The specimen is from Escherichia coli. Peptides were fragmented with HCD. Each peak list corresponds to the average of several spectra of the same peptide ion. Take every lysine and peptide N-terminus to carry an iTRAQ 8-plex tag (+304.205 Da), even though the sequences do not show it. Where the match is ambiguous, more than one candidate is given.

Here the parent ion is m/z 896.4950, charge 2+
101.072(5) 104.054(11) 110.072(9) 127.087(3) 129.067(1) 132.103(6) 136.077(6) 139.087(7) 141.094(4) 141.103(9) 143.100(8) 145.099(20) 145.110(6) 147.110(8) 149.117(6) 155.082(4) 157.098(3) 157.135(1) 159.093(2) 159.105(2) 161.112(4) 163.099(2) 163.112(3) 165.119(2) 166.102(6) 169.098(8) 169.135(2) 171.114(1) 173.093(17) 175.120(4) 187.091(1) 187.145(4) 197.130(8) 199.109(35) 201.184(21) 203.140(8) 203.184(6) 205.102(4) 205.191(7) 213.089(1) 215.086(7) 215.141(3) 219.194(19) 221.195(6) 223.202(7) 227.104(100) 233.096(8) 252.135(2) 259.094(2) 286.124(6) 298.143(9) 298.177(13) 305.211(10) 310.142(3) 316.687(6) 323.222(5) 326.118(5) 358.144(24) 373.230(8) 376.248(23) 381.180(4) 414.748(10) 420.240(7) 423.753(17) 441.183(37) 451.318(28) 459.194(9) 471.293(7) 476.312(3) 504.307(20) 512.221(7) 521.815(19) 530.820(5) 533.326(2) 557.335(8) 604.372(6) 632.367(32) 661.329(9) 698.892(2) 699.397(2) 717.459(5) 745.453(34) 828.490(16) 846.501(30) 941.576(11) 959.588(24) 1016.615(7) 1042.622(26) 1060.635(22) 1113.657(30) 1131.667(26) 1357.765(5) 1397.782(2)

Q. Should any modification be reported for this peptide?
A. Negative.

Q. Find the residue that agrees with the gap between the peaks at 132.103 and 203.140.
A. gap=71.037; residue=alanine (A); residue mass=71.037

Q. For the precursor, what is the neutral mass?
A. 1790.975 Da, calculated as (m/z − 1.00728) × 2.

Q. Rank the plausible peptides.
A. {"AQQLTLTAPEMTAL": "99%"}

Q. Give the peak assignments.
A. 101.072 Imm-Q, 104.054 Imm-M, 132.103 y1+, 203.140 y2+, 298.143 internal APE, 305.211 cleaved tag, 358.144 internal PEM, 376.248 b1+, 459.194 internal PEMT, 476.312 a2+, 504.307 b2+, 604.372 a3+, 632.367 b3+, 661.329 y6+, 717.459 a4+, 745.453 b4+, 828.490 b5-H2O+, 846.501 b5+, 941.576 b6-H2O+, 959.588 b6+, 1042.622 b7-H2O+, 1060.635 b7+, 1113.657 b8-H2O+, 1131.667 b8+, 1357.765 b10+